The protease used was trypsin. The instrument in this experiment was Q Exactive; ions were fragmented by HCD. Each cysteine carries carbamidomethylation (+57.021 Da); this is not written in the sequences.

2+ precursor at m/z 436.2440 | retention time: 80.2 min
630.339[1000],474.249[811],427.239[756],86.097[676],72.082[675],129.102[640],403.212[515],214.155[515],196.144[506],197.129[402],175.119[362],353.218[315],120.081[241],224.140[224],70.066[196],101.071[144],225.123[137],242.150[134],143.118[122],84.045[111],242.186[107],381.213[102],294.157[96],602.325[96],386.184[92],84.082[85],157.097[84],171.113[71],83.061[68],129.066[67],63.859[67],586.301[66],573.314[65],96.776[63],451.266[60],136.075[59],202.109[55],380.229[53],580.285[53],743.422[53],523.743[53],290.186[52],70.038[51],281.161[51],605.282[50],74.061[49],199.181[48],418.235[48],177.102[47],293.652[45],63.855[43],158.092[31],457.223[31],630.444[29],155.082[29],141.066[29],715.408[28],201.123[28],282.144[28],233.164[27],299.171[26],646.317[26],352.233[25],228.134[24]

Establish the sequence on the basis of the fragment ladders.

The 2+ precursor ion, m/z 436.2440, has neutral mass 870.473 Da.

y ions, from the C-terminus, starting at water plus a proton (19.018):
y1 175.119: +156.101 = R
y3 403.212: +228.093 = a gap, perhaps D + L/I, or E + V, or M + P, or N + N
y4 474.249: +71.037 = A
y5 573.314: +99.065 = V
y6 630.339: +57.025 = G
y7 743.422: +113.083 = L/I
The gap from the last y ion to the whole peptide (MH+) is 128.06, which corresponds to Q

The b series is read from the N-terminus and starts from a proton (1.007):
b2 242.150: +241.143 = a gap, perhaps L/I + Q
b3 299.171: +57.021 = G

These singly charged ions give only part of the sequence: QLGVA<228.093>R. L stands for leucine or isoleucine, which have the same mass.

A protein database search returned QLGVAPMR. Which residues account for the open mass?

228.093 Da is PM, whose residues add up to 228.093.
The peptide's calculated mass is 870.475 Da.

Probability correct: 0.99
Identified fragments: [(70.066, "P immonium"), (72.082, "V immonium"), (84.045, "Q-NH3 immonium"), (86.097, "L/I immonium"), (101.071, "a1"), (129.102, "int. GV-CO"), (143.118, "int. LG-CO"), (157.097, "int. GV"), (158.092, "y1-NH3"), (171.113, "int. LG"), (175.119, "y1"), (214.155, "a2"), (224.140, "b2-H2O"), (225.123, "b2-NH3"), (228.134, "int. GVA"), (242.150, "b2"), (281.161, "b3-H2O"), (282.144, "b3-NH3"), (299.171, "b3"), (380.229, "b4-H2O"), (381.213, "b4-NH3"), (386.184, "y3-NH3"), (403.212, "y3"), (427.239, "parent-H2O++"), (451.266, "b5-H2O"), (457.223, "y4-NH3"), (474.249, "y4"), (573.314, "y5"), (630.339, "y6"), (743.422, "y7")]